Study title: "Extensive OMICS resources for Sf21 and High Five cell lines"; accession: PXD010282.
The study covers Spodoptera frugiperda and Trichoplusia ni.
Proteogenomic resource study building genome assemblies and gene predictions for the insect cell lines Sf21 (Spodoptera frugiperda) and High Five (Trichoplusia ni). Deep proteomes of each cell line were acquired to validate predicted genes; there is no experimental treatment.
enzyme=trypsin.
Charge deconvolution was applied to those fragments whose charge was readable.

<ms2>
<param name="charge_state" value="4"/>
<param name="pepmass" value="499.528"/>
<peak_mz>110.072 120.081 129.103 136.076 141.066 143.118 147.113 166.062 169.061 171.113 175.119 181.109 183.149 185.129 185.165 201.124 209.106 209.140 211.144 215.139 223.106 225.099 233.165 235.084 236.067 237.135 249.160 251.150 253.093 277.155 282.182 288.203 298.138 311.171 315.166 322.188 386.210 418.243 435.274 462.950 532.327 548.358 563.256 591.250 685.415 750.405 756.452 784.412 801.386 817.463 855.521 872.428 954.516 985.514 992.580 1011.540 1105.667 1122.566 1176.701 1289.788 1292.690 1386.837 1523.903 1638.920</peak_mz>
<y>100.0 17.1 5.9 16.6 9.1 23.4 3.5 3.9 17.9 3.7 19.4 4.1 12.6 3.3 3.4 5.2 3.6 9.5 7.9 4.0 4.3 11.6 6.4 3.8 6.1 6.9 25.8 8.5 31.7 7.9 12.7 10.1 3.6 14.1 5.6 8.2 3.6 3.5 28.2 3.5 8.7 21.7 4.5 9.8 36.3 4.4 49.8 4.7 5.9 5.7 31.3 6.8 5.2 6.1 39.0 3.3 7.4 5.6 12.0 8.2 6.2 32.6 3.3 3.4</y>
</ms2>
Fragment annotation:
m/z 110.072: imm. H
m/z 120.081: imm. F
m/z 143.118: int GI-CO
m/z 169.061: b2-H2O+
m/z 171.113: int GI
m/z 175.119: y1+
m/z 183.149: int PL-CO
m/z 185.129: int LA
m/z 209.140: int HV-CO
m/z 211.144: int PL
m/z 225.099: int DH-CO
m/z 237.135: int HV
m/z 251.150: int LH
m/z 253.093: int DH
m/z 282.182: int PLA
m/z 288.203: y2+
m/z 322.188: int ALH
m/z 418.243: y3-NH3+
m/z 435.274: y3+
m/z 462.950: y12+++
m/z 532.327: int PLALH
m/z 548.358: y4+
m/z 591.250: b6-H2O+
m/z 685.415: y5+
m/z 756.452: y6+
m/z 801.386: b8-H2O+
m/z 855.521: y7+
m/z 872.428: b9-H2O+
m/z 985.514: b10-H2O+
m/z 992.580: y8+
m/z 1105.667: y9+
m/z 1122.566: b11-H2O+
m/z 1176.701: y10+
m/z 1289.788: y11+
m/z 1386.837: y12+
m/z 1523.903: y13+
m/z 1638.920: y14+
Candidates, best first:
1) EGGIDHPLALHVAHLFIR, high, 99%
Modified residues: none; Bonds covered: 14 of 17; Order not fixed by the main ion series: E1-I4